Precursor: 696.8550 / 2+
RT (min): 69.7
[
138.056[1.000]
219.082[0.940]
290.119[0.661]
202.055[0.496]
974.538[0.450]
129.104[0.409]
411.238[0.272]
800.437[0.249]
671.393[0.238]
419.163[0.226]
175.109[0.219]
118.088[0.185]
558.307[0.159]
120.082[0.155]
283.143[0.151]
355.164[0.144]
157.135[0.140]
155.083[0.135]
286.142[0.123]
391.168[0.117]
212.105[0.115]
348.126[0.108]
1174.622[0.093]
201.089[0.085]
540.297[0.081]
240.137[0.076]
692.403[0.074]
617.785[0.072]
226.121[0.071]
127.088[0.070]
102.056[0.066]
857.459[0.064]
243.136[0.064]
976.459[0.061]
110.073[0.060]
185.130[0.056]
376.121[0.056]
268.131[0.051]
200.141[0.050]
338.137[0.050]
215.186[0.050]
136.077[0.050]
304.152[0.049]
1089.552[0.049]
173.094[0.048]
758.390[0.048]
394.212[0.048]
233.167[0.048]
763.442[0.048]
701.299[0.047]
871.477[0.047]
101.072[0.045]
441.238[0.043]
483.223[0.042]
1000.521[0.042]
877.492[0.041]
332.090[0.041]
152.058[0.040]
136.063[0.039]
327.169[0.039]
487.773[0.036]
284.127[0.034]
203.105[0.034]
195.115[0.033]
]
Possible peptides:
1. AM(+15.99)AEPNAKFIEGV [0.99]
Modified residues: oxidation on M2; Elemental formula: C61H97N15O20S; Matched intensity: 55%; Bond coverage: 10 of 12; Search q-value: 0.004; From protein: Squalene monooxygenase (SQLE, Q14534); Protein positions: 237-249; Observed mass: 1391.695 Da
What each peak is: imm. E (102.056); y1 (118.088); imm. F (120.082); b2-CH4SO (155.083); y2 (175.109); b2 (219.082); b3-CH4SO (226.121); PNA internal (283.143); y3-H2O (286.142); b3 (290.119); y3 (304.152); M(+15.99)AE internal (348.126); b4-CH4SO (355.164); a4 (391.168); PNAK internal (411.238); b4 (419.163); y9 2+ (487.773); PNAKF internal (558.307); PNAKFI internal (671.393); y6 (692.403); b7 (701.299); y7 (763.442); y8 (877.492); y9 (974.538); b9 (976.459); b10 (1089.552); y11 (1174.622)

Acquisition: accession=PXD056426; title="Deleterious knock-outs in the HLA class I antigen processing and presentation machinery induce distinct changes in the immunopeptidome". The sample was obtained from Homo sapiens. Sample details: strain: HAP1; material: cultured cells; extract: HLA class I immunopeptides (W6/32 immunoprecipitation). These peptides were analyzed without prior protease digestion. Precursors were fragmented using HCD; instrument: Q Exactive HF.